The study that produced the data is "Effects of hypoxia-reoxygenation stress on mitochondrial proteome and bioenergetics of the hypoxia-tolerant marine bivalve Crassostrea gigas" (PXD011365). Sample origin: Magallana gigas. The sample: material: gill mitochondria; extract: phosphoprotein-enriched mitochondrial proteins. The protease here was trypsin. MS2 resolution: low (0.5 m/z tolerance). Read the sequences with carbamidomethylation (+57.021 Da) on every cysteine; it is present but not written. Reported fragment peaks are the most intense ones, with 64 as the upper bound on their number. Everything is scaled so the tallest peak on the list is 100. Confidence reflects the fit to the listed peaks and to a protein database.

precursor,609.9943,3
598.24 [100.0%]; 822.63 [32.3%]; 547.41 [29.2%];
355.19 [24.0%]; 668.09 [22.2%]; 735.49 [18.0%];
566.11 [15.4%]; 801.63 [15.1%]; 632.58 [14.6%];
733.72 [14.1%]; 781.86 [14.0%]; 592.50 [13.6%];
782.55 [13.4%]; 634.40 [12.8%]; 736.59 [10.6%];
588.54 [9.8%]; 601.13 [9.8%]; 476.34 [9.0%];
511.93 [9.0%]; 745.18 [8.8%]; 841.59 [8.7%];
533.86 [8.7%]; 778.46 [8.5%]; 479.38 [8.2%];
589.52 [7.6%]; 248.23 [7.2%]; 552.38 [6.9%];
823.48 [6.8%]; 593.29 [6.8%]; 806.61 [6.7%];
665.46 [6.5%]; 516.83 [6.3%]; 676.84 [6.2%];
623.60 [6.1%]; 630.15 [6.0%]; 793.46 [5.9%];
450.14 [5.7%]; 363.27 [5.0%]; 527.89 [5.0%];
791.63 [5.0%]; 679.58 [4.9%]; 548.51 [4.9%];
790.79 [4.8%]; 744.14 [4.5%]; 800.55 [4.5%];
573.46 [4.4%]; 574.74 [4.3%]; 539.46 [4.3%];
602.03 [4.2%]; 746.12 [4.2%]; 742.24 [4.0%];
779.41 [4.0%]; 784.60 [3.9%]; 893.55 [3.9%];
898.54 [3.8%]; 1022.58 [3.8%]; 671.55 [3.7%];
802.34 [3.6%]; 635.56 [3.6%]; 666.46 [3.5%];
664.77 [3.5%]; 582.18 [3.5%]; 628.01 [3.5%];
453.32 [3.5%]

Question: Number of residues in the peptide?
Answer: Number of residues: 17.

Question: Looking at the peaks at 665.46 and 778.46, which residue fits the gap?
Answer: The match is leucine or isoleucine (L/I): gap 113.00, residue mass 113.08.

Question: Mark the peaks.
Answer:
| m/z | ion |
|---|---|
| 248.23 | y2 |
| 363.27 | y3 |
| 476.34 | y4 |
| 547.41 | y5 |
| 634.40 | y6 |
| 735.49 | y7 |
| 806.61 | y8 |
| 745.18 | y14++ |
| 453.32 | b4 |
| 552.38 | b5 |
| 665.46 | b6 |
| 778.46 | b7 |
| 893.55 | b8 |
| 1022.58 | b9 |
| 511.93 | b9++ |
| 598.24 | b11++ |
| 733.72 | b14++ |
| 841.59 | b16++ |
| 632.58 | b12-H2O++ |
| 668.09 | b13-H2O++ |
| 548.51 | y5 isotope |
| 635.56 | y6 isotope |
| 666.46 | b6 isotope |
| 736.59 | y7 isotope |
| 779.41 | b7 isotope |

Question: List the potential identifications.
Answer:
#1 NPQIVLLDEATSALDTK (confidence 99%)

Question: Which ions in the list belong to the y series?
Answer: y2, y3, y4, y5, y6, y7, y8 and y14.

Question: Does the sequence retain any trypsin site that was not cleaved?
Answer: Missed cleavages: none.